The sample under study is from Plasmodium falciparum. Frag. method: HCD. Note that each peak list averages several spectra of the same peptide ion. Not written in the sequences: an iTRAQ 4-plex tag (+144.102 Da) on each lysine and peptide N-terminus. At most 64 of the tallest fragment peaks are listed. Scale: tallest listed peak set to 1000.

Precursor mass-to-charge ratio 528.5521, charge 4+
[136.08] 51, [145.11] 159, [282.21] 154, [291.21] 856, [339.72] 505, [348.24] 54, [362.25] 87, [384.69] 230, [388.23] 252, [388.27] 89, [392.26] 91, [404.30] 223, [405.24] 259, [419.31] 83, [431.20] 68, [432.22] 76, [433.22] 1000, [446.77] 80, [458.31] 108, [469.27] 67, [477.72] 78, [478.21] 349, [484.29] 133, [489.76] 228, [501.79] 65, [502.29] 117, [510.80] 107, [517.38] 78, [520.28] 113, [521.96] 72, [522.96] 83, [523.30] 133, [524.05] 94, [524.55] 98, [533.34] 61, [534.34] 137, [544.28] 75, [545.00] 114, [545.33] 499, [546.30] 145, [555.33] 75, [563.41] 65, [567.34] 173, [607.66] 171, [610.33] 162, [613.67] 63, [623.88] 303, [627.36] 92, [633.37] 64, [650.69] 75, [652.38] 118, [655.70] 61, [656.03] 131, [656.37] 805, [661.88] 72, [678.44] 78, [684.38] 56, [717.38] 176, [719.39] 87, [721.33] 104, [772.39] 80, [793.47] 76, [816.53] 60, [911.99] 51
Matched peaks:
291.21 y1
678.44 y3
339.72 y3++
793.47 y4
446.77 y5++
510.80 y6++
567.34 y7++
623.88 y8++
545.33 y10+++
627.36 y12+++
478.21 b3
433.22 b5++
489.76 b6++
546.30 b7++
610.33 b8++
717.38 b10++
607.66 b12+++
388.23 y2-H2O
501.79 y6-H2O++
502.29 y6-NH3++
524.05 p-H2O++++
145.11 tag ion
ID: SMDKDIIQVDKDK (very strong)
Modifications: only the fixed ones
Chemical formula: C80[13C]12H159N21[15N]4O28S
Theoretical neutral mass: 2110.1791 Da
Bonds covered: 9 of 12
Residues the ladder does not order: M2-D3, K4-D5, K11-D12